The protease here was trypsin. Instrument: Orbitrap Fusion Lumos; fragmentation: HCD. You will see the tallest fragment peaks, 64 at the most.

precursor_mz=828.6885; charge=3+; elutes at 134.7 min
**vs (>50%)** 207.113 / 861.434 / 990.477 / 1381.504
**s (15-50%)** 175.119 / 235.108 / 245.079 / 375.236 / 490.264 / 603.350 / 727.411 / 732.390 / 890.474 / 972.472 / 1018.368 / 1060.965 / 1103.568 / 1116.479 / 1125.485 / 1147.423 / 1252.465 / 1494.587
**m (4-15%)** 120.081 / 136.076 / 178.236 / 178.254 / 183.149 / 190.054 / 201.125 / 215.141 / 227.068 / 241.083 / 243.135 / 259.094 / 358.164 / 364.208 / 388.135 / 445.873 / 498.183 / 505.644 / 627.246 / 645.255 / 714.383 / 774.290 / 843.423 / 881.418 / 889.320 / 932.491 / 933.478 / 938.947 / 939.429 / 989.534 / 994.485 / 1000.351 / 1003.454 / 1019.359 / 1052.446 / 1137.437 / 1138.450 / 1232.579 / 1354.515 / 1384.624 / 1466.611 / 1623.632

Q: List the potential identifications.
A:
  SFEDEDREEDEIEEELDSIR (firm, 99%)

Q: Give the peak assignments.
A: 120.081 [immonium F]; 175.119 [y1]; 201.125 [internal SI]; 207.113 [a2]; 215.141 [internal EI-CO]; 227.068 [internal ED-H2O]; 235.108 [b2]; 241.083 [internal EE-H2O]; 243.135 [internal EI]; 245.079 [internal ED]; 259.094 [internal EE]; 358.164 [internal DEI]; 375.236 [y3]; 388.135 [internal EEE]; 490.264 [y4]; 603.350 [y5]; 714.383 [y6-H2O]; 732.390 [y6]; 843.423 [y7-H2O]; 861.434 [y7]; 881.418 [y14^2+]; 972.472 [y8-H2O]; 990.477 [y8]; 1003.454 [y16^2+]; 1052.446 [y17-NH3^2+]; 1060.965 [y17^2+]; 1103.568 [y9]; 1116.479 [y18-H2O^2+]; 1125.485 [y18^2+]; 1137.437 [b9]; 1138.450 [b9 iso1]; 1252.465 [b10]; 1381.504 [b11]; 1494.587 [b12]; 1623.632 [b13]

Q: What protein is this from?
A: Signal recognition particle subunit SRP72 (srpa-72, P91240), residues 204 to 223.

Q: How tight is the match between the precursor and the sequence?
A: The calculated m/z equals 828.6893; accordingly, the error equals -0.9 ppm.

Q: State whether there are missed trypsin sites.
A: Missed sites: 1, after R7.

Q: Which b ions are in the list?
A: b2, b9, b10, b11, b12 and b13.